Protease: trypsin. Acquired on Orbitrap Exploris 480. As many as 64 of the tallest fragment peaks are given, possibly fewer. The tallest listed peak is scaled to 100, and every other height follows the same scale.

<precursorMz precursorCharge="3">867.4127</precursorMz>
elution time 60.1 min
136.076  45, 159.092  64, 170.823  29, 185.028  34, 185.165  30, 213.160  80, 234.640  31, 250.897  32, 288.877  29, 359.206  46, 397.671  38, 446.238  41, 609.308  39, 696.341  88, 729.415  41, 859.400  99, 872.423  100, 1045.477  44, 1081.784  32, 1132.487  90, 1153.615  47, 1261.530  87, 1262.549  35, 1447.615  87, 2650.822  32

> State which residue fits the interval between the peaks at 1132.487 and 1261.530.
The gap amounts to 129.043; the matching residue is glutamate (E) at residue mass 129.043.

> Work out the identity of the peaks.
859.40 [y7], 1132.49 [y10], 696.34 [y6], 1261.53 [y11], 1447.62 [y12], 213.16 [b2], 159.09 [imm(W)], 1153.62 [b11], 359.21 [y3], 136.08 [imm(Y)], 1045.48 [y9], 729.42 [b7], 446.24 [y4], 609.31 [y5], 185.17 [a2]

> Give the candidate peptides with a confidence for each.
VLISSQTPNNVWESGEYSYSPSR
ID confidence: 99%
Other contenders: none in contention

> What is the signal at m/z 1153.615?
What appears at m/z 1153.615 is b11, namely the first 11 residues (VLISSQTPNNV), charge 1+.

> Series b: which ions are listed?
b2, b7 and b11.

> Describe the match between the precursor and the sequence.
The theoretical m/z is 867.4136, which gives an error of -1.1 ppm.